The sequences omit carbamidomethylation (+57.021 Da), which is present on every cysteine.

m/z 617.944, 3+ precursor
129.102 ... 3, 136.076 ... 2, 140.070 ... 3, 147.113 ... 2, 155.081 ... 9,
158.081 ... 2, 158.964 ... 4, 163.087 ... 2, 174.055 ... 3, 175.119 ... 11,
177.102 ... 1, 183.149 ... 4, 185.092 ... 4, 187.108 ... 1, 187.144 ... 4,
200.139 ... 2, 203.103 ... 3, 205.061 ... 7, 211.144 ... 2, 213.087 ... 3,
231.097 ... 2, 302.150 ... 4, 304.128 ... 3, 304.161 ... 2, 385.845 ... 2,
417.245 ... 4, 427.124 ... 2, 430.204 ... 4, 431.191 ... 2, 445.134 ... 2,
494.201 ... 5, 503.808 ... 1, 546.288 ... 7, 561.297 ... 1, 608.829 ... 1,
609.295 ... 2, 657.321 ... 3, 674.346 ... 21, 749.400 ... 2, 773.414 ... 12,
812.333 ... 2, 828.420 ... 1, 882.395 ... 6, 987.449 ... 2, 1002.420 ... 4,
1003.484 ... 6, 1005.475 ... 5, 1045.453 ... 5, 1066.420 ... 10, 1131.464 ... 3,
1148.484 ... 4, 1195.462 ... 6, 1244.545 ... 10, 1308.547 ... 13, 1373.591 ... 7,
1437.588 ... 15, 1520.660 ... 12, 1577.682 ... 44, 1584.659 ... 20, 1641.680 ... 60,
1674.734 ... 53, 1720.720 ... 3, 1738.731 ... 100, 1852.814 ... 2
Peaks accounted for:
- y1 +R, 175.119
- y4 +GM(ox)D, 494.201
- y9, 1066.420
- y10 +E, 1195.462
- y11 +L, 1308.547
- y12 +E, 1437.588
- y13 +F, 1584.659
- y14 +G, 1641.680
- y15 +P, 1738.731
- b2 +IP, 211.144
- y4-CH4SO, 430.204
- y9-CH4SO, 1002.420
- y10-CH4SO, 1131.464
- y11-CH4SO, 1244.545
- y12-CH4SO, 1373.591
- y13-CH4SO, 1520.660
- y14-CH4SO, 1577.682
- y14-H2O^2, 812.333
- y15-CH4SO, 1674.734
- y15-H2O, 1720.720
- a2, 183.149
- internal PG, 155.081
- internal PGF, 302.150
- internal PGFE, 431.191
Best match: IPGFELEGRDEDGM(ox)DR, probability 0.99
Modifications: oxidation on M14
Molecular formula: C76H118N22O30S
Monoisotopic mass: 1850.8105 Da
Taxon: Candidatus Nitrosocaldus
Observed mass: 1850.810 Da

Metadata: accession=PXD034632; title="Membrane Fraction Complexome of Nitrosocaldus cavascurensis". The sample derives from Candidatus Nitrosocaldus cavascurensis. Sample details: material: cell membrane fraction; medium: freshwater medium with 1 mM ammonium chloride and 1 mM pyruvate; setting: bioreactor batch culture at 68 °C, pH 7.0; extract: n-dodecyl-beta-D-maltoside solubilized membrane proteins, blue-native PAGE gel bands. Proteins were cut into peptides with trypsin. Acquisition was done on Q Exactive HF. Note that fragments of known charge are reported as if singly charged.